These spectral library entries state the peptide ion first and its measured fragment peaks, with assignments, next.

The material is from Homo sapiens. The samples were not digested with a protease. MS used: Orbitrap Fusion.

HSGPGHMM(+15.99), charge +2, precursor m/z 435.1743
- 104.053 = 6.4% Imm-M
- 110.071 = 100.0% Imm-H
- 138.066 = 2.1%
- 152.082 = 5.2%
- 166.053 = 12.0% y1+
- 167.092 = 1.9% internal GH-CO
- 172.108 = 5.0%
- 179.093 = 2.7%
- 180.077 = 4.8%
- 193.108 = 1.6%
- 195.088 = 2.6% internal GH
- 197.104 = 4.4% a2+
- 202.109 = 2.7%
- 207.088 = 1.9% b2-H2O+
- 224.103 = 1.1%
- 225.098 = 14.7% b2+
- 229.129 = 2.2%
- 233.096 = 8.9% y2-CH4SO+
- 264.110 = 1.4% b3-H2O+
- 264.127 = 5.6%
- 264.145 = 2.4%
- 269.107 = 3.3% internal HM
- 278.125 = 4.0% b6-H2O++
- 292.141 = 4.1% internal PGH
- 297.094 = 7.1% y2+
- 299.135 = 1.2% internal SGPG
- 311.145 = 1.8%
- 321.167 = 4.6%
- 349.162 = 3.7% internal GPGH
- 352.651 = 2.0% b7++
- 370.155 = 4.8% y3-CH4SO+
- 390.189 = 4.1%
- 392.138 = 2.5%
- 400.173 = 1.9%
- 403.174 = 2.0% p-CH4SO++
- 404.204 = 2.6%
- 408.200 = 12.7%
- 418.184 = 25.3% b5-H2O+
- 423.181 = 2.3% internal PGHM
- 426.170 = 1.2% p-H2O++
- 446.178 = 2.8%
- 480.203 = 4.1%
- 491.236 = 3.7%
- 524.229 = 5.1% y5-CH4SO+
- 527.248 = 4.0%
- 537.233 = 2.5%
- 545.258 = 31.9% a6+
- 549.224 = 3.1%
- 555.243 = 9.4% b6-H2O+
- 563.232 = 2.2%
- 567.235 = 5.3%
- 573.253 = 26.7% b6+
- 581.251 = 4.7% y6-CH4SO+
- 588.228 = 4.6% y5+
- 594.263 = 1.7%
- 628.296 = 1.1%
- 645.250 = 4.2% y6+
- 650.272 = 3.0%
- 668.281 = 6.9% y7-CH4SO+
- 678.263 = 1.2%
- 732.281 = 5.8% y7+
- 742.269 = 1.0%
- 787.329 = 4.0%
Probability correct: 0.99

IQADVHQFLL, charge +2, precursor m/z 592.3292
- 101.069 = 9.4%
- 102.055 = 7.4%
- 110.072 = 33.0% Imm-H
- 120.081 = 24.5% Imm-F
- 131.118 = 39.1%
- 132.102 = 9.5% y1+
- 133.086 = 31.2%
- 136.076 = 4.8%
- 173.445 = 21.7%
- 177.113 = 8.6%
- 208.097 = 11.8%
- 225.124 = 17.8% b2-NH3+
- 233.165 = 5.6%
- 237.135 = 11.3%
- 242.150 = 45.6% b2+
- 257.197 = 29.0%
- 266.125 = 29.0%
- 276.135 = 6.1%
- 331.157 = 6.6%
- 365.194 = 16.1% internal VHQ
- 395.205 = 16.3%
- 396.704 = 9.1% b7++
- 404.691 = 11.9%
- 413.194 = 13.7% internal HQF
- 420.302 = 5.3%
- 423.200 = 42.7% internal ADVH
- 440.226 = 21.2%
- 456.240 = 6.2%
- 480.221 = 13.1% internal DVHQ
- 502.302 = 4.7% y4-H2O+
- 506.239 = 6.8%
- 512.263 = 7.6% internal VHQF
- 526.278 = 6.0% internal HQFL
- 533.248 = 7.8%
- 534.231 = 21.0%
- 551.258 = 100.0%
- 622.338 = 5.4%
- 625.349 = 8.2%
- 627.286 = 22.1%
- 636.350 = 7.7% a6+
- 657.374 = 19.4% y5+
- 662.291 = 50.5%
- 664.344 = 14.5% b6+
- 670.332 = 25.4%
- 679.323 = 13.0%
- 698.327 = 86.4%
- 740.375 = 7.7%
- 756.442 = 7.3% y6+
- 781.363 = 7.2%
- 783.416 = 7.1%
- 790.411 = 5.2%
- 792.402 = 16.1% b7+
- 809.359 = 57.6%
- 811.412 = 38.8%
- 826.388 = 16.2%
- 826.496 = 24.1%
- 876.940 = 5.5%
- 922.444 = 27.4% b8-NH3+
- 939.473 = 29.8% b8+
- 942.503 = 32.3% y8+
- 1003.356 = 4.9%
- 1052.556 = 9.8% b9+
- 1053.540 = 17.0% y9-NH3+
- 1138.685 = 7.2%
Probability correct: 0.99

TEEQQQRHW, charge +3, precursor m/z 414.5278
- 101.068 = 21.0%
- 102.055 = 40.3% Imm-E
- 110.071 = 59.2% Imm-H
- 129.066 = 48.2%
- 129.103 = 37.8%
- 140.071 = 50.9%
- 141.066 = 10.7%
- 146.060 = 9.0%
- 147.076 = 8.6%
- 159.092 = 100.0% Imm-W
- 167.082 = 13.3%
- 168.066 = 25.9%
- 173.445 = 14.6%
- 185.092 = 24.8%
- 186.124 = 8.0%
- 188.071 = 91.3%
- 195.076 = 17.7%
- 203.103 = 64.9% a2+
- 205.098 = 16.7% y1+
- 213.087 = 15.3% b2-H2O+
- 231.098 = 34.0% b2+
- 240.099 = 48.1%
- 241.083 = 25.2%
- 246.182 = 9.4%
- 257.125 = 10.7% internal QQ
- 285.168 = 7.9% internal QR
- 317.146 = 20.2%
- 339.240 = 11.5%
- 342.156 = 30.6% y2+
- 344.976 = 11.3%
- 351.130 = 13.2%
- 368.156 = 11.2%
- 369.141 = 12.0%
- 373.135 = 9.0%
- 381.194 = 11.4%
- 394.232 = 8.4%
- 432.716 = 12.8%
- 488.724 = 8.5%
- 498.258 = 40.4% y3+
- 506.245 = 9.6% y7++
- 516.232 = 8.5%
- 522.290 = 8.6%
- 524.258 = 23.7%
- 535.272 = 13.4%
- 568.296 = 8.0%
- 609.288 = 19.9% y4-NH3+
- 626.318 = 58.9% y4+
- 635.291 = 13.6%
- 647.284 = 9.0%
- 652.316 = 19.5%
- 653.308 = 9.9%
- 670.328 = 20.9%
- 720.323 = 15.5%
- 737.347 = 42.5% y5-NH3+
- 744.354 = 14.9%
- 754.375 = 81.3% y5+
- 781.357 = 15.2%
- 799.367 = 12.1%
- 807.386 = 13.7%
- 847.393 = 10.8%
- 848.382 = 14.2%
- 865.406 = 57.7% y6-NH3+
- 882.435 = 35.4% y6+
- 993.463 = 18.1% y7-H2O+
Probability correct: 0.99

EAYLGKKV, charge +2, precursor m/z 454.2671
- 102.055 = 10.0% a1+
- 110.060 = 1.5%
- 110.072 = 1.6%
- 118.086 = 4.0% y1+
- 119.049 = 1.4%
- 128.071 = 1.1%
- 129.102 = 69.5%
- 136.076 = 100.0% Imm-Y
- 141.102 = 1.2%
- 147.113 = 4.2%
- 155.081 = 19.0%
- 169.097 = 1.7%
- 173.092 = 31.3% a2+
- 173.445 = 5.5%
- 183.077 = 13.0% b2-H2O+
- 186.124 = 46.6% internal GK
- 201.087 = 15.8% b2+
- 207.113 = 8.3% internal AY-CO
- 222.161 = 1.7%
- 229.155 = 7.4% y2-NH3+
- 235.108 = 3.7% internal AY
- 246.182 = 38.4% y2+
- 249.160 = 16.8% internal YL-CO
- 257.197 = 7.8% internal KK
- 272.695 = 2.9% y5++
- 277.155 = 4.8% internal YL
- 296.208 = 1.6%
- 299.208 = 8.7% internal LGK
- 314.219 = 13.3% internal GKK
- 316.234 = 1.1%
- 318.145 = 6.3%
- 332.229 = 6.3%
- 334.177 = 1.7% internal YLG
- 346.140 = 5.5% b3-H2O+
- 354.227 = 5.5% y6++
- 364.151 = 5.1% b3+
- 374.277 = 9.6% y3+
- 379.234 = 1.4%
- 385.293 = 1.6%
- 396.262 = 1.4%
- 409.293 = 1.8%
- 413.287 = 3.6% y4-H2O+
- 414.272 = 1.8% y4-NH3+
- 422.258 = 2.0%
- 427.304 = 8.8% internal LGKK
- 431.298 = 40.0% y4+
- 445.262 = 5.6% p-H2O++
- 445.313 = 5.8%
- 462.271 = 2.6% internal YLGK
- 508.362 = 1.3%
- 526.372 = 3.3%
- 544.382 = 32.5% y5+
- 566.316 = 2.2%
- 572.355 = 1.3%
- 590.367 = 4.9%
- 608.376 = 7.2%
- 621.383 = 1.9%
- 679.415 = 1.8%
- 689.436 = 1.6%
- 707.445 = 19.5% y6+
- 778.483 = 4.3% y7+
- 790.446 = 19.0% b7+
- 808.459 = 4.7%
Probability correct: 0.99